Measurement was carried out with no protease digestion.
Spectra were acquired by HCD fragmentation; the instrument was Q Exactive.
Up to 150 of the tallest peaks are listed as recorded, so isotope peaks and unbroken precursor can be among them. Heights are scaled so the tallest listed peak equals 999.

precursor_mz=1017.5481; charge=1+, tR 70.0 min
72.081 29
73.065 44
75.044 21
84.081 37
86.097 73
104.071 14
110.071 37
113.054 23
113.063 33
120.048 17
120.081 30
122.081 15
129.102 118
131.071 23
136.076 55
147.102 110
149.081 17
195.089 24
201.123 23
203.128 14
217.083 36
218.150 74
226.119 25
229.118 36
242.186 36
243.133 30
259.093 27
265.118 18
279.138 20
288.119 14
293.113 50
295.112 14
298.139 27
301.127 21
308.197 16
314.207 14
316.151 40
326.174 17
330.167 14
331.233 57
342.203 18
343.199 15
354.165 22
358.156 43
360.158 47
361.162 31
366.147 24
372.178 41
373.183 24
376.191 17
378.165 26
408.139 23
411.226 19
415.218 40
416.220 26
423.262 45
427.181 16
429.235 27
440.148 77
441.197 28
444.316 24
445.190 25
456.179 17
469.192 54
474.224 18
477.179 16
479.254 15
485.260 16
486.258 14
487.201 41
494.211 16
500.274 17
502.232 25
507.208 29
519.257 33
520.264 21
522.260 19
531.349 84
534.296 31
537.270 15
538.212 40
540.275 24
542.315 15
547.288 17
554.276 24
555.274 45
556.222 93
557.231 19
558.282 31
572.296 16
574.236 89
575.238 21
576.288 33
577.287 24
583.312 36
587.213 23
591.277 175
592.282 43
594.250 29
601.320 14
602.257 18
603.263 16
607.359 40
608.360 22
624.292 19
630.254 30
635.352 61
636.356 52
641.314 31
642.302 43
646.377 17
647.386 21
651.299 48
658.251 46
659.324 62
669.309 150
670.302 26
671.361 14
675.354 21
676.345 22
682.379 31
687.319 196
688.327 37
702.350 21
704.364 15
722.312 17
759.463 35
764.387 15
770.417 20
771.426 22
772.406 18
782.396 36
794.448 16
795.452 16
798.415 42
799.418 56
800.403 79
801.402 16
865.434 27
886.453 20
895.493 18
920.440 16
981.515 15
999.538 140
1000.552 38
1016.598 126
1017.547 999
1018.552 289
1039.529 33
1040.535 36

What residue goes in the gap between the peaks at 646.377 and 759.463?
For a gap of 113.086, the match is leucine or isoleucine (L/I), with residue mass 113.084.

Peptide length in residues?
9 residues long.

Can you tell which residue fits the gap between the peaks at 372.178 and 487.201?
Between the peaks lies a gap of 115.023, matching aspartate (D), for which the residue mass is 115.027.

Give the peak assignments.
218.15 = y2; 331.23 = y3; 444.32 = y4; 531.35 = y5; 646.38 = y6; 759.46 = y7; 259.09 = b2; 372.18 = b3; 487.20 = b4; 574.24 = b5; 687.32 = b6; 800.40 = b7; 469.19 = b4-H2O; 556.22 = b5-H2O; 669.31 = b6-H2O; 782.40 = b7-H2O; 659.32 = a6; 772.41 = a7; 999.54 = precursor-H2O; 1017.55 = precursor; 298.14 = int(LDS-H2O); 314.21 = int(SLI); 316.15 = int(LDS); 429.24 = int(LDSL); 445.19 = int(ELDS); 84.08 = imm(K-NH3); 86.10 = imm(L/I); 575.24 = b5 M+1; 688.33 = b6 M+1; 801.40 = b7 M+1; 1018.55 = precursor M+1

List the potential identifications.
EELDSLIKA
Chance of being right: 99%